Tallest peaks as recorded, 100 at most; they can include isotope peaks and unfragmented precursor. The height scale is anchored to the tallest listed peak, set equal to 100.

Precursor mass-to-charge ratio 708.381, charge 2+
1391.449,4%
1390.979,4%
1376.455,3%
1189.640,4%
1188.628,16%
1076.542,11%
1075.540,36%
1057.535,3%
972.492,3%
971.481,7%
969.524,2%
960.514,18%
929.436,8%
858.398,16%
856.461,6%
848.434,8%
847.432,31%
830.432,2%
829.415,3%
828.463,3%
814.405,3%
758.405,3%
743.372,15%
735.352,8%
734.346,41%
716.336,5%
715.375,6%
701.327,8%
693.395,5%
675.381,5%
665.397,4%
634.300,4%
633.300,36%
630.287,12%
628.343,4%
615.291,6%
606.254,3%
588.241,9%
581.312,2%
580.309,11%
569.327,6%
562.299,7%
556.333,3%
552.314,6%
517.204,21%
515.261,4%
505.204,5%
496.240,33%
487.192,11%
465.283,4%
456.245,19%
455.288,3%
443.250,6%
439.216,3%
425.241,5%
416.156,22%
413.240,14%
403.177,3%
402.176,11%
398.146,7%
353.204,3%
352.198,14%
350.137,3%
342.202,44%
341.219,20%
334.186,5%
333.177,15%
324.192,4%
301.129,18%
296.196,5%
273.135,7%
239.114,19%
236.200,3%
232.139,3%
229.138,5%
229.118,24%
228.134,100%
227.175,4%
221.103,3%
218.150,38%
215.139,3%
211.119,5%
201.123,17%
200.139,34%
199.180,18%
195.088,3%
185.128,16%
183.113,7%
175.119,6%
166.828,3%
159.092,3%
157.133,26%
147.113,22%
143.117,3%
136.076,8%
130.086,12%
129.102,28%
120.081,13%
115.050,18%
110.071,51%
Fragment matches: 228.134 b2, 110.071 immonium H, 342.202 int. IID, 734.346 y6, 218.150 y2, 1075.540 y9, 633.300 y5, 200.139 a2, 496.240 y4, 847.432 y7, 129.102 y1-H2O, 229.118 int. ID, 147.113 y1, 416.156 int. HYD, 517.204 int. THYD, 341.219 b3, 456.245 b4, 239.114 int. TH, 960.514 y8, 115.050 b1, 199.180 int. II-CO, 301.129 int. HY, 201.123 y2-NH3, 1188.628 y10, 333.177 y3, 352.198 int. LTH, 130.086 y1-NH3, 487.192 int. HYDA, 402.176 int. THY, 1076.542 y9 isotope, 848.434 y7 isotope, 136.076 immonium Y, 735.352 y6 isotope, 273.135 int. HY-CO, 615.291 y5-H2O, 443.250 int. DILT, 569.327 b5, 229.138 b2 isotope, 716.336 y6-H2O, 334.186 int. LTH-H2O, 211.119 int. TH-CO, 227.175 int. II, 515.261 int. LTHY, 1189.640 y10 isotope, 634.300 y5 isotope, 465.283 int. ILTH, 1057.535 y9-H2O, 221.103 int. TH-H2O, 215.139 int. LT, 350.137 int. YDA, 829.415 y7-H2O, 353.204 int. LTH isotope, 403.177 int. THY isotope, 455.288 int. IIDI
ID: [Carbamyl]-AIIDILTHYDAK
P(correct): 99%
Modified residues: carbamylation on the N-terminus
Molecular formula: C64H102N16O20
Intensity explained: 76%
Protein: Phosphatidylinositol 5-phosphate 4-kinase type-2 alpha (PIP4K2A, P48426)
Position in protein: 356-367
Measured neutral mass: 1414.747 Da
Stretches of unproven order: none

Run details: The sample comes from Homo sapiens. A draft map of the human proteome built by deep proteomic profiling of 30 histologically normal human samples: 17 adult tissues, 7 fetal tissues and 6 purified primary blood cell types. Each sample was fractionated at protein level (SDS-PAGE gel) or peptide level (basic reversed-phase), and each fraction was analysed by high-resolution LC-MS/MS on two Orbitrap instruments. Recorded for this sample: clinical group: histologically normal; time: adult; material: CD4+ T cells; extract: basic reversed-phase peptide fractionation; method: basic reversed-phase fractionation, LTQ Orbitrap Velos; fraction: 01. Ions fragmented via HCD.